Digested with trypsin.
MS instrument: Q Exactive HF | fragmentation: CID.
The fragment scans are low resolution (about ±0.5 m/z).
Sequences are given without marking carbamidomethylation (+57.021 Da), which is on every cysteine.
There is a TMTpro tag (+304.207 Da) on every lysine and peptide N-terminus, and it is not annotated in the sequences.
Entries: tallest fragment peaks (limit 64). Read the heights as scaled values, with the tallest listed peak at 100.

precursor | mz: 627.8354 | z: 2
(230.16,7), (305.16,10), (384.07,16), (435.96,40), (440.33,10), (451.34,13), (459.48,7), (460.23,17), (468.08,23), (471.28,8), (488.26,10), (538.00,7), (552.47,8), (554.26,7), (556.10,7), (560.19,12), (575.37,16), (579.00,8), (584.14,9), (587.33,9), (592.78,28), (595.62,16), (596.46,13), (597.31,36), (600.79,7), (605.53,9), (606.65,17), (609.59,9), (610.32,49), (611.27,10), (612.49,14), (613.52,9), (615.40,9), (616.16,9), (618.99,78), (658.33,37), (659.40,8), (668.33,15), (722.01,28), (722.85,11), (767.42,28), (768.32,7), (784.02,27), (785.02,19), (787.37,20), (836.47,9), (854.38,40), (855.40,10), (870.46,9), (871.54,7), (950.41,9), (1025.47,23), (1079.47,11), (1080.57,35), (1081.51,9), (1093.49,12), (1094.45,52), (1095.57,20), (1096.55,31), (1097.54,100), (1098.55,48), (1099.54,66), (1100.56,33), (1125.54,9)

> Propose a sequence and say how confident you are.
#1 YEAVSPER (99%)

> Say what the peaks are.
440.33 is a1+; 471.28 is y4-NH3+; 488.26 is y4+; 587.33 is y5+; 597.31 is b2+; 618.99 is p-H2O++; 658.33 is y6+; 659.40 is y6+ isotope; 668.33 is b3+; 767.42 is b4+; 768.32 is b4+ isotope; 787.37 is y7+; 836.47 is b5-H2O+; 854.38 is b5+; 855.40 is b5+ isotope; 1080.57 is b7+; 1081.51 is b7+ isotope

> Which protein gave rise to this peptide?
Mastermind-like protein 1 (MAML1, Q92585), residues 41 to 48.

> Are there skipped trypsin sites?
None present.